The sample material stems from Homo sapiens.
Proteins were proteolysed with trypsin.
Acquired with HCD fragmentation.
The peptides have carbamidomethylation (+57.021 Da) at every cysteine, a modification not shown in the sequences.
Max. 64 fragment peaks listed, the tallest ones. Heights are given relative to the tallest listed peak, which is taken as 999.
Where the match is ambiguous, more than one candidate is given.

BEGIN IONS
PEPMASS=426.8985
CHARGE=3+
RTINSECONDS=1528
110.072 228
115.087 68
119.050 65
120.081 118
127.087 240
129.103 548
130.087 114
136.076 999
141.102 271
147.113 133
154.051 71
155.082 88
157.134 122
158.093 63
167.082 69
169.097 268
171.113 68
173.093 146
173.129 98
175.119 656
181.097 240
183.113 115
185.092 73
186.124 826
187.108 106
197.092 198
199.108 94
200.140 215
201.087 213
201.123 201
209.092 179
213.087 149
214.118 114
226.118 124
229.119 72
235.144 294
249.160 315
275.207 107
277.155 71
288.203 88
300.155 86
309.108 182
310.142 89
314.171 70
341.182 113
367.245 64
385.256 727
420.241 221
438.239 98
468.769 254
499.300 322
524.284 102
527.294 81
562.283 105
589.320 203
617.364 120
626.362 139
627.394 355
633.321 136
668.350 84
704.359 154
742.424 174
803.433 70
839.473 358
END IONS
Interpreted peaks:
mz,ion
158.093,y1-NH3
175.119,y1
186.124,a2
197.092,b2-NH3
214.118,b2
288.203,y2
310.142,PPD internal
341.182,PDK internal
367.245,y3-H2O
385.256,y3
420.241,y7++
438.239,PPDK internal
468.769,y8++
499.300,y4
524.284,y9-H2O++
627.394,y5
742.424,y6
839.473,y7
Top hit: NVEPPDKNPIR (prob. 0.99)
Modifications: none | Taxon: Homo sapiens | Observed mass: 1277.674 Da